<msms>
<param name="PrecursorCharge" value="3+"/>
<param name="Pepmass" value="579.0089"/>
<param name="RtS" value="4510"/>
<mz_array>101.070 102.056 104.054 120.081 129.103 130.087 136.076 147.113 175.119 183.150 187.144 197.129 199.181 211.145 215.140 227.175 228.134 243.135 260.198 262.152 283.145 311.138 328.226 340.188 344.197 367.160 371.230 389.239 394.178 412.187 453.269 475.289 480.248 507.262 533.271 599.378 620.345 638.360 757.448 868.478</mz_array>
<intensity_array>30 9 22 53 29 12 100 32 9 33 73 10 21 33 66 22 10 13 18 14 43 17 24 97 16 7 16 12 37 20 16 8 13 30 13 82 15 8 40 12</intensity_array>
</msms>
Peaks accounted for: Imm-Q (101.070), Imm-E (102.056), Imm-F (120.081), y1-18 (129.103), y1-17 (130.087), Imm-Y (136.076), y1 (147.113), internal PL-28 (183.150), internal TL-28 (187.144), internal TL-18 (197.129), internal LL-28 (199.181), internal PL (211.145), internal TL (215.140), internal LL (227.175), internal VQ (228.134), internal LE (243.135), y2 (260.198), a2 (283.145), b2 (311.138), internal TLL (328.226), internal PLE (340.188), y3-18 (371.230), y3 (389.239), b3-18 (394.178), b3 (412.187), internal PLEI (453.269), internal FTLL (475.289), b4-18 (507.262), y5 (599.378), b5-18 (620.345), b5 (638.360), y7 (757.448), y8-17 (868.478)
Likeliest peptide: YFTLLIVQSAPLEIK
How sure: secure
Modified residues: none
Precursor error: +4.7 ppm
Intensity explained: 92%
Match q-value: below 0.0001

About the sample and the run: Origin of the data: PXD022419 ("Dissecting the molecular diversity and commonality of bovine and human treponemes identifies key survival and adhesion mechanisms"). Conditions of this sample: material: cell pellet. For digestion, trypsin was used. The instrument in this experiment was Q Exactive.